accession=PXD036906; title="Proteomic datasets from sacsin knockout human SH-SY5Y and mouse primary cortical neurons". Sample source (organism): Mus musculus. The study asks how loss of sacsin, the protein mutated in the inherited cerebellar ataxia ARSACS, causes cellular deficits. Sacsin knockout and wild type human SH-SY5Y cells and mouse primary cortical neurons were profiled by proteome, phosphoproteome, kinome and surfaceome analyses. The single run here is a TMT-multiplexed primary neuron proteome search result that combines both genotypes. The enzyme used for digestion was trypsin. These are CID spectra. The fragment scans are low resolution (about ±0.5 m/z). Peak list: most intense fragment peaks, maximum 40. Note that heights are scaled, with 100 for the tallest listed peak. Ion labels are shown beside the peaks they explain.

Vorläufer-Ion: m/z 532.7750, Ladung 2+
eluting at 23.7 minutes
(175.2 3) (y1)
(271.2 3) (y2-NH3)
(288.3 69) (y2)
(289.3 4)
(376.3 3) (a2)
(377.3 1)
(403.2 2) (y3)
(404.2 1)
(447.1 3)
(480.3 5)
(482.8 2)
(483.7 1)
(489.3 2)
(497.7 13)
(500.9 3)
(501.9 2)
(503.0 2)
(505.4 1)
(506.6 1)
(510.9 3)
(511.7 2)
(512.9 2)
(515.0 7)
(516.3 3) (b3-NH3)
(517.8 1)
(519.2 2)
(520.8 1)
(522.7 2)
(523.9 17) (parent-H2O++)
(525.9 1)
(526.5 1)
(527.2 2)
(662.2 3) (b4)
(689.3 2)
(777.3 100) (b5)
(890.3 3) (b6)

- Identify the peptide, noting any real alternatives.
  (tmt)-SSEEDLR 85%

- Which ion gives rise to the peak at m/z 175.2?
  What appears at m/z 175.2 is y1, namely the last residue (R), charge 1+.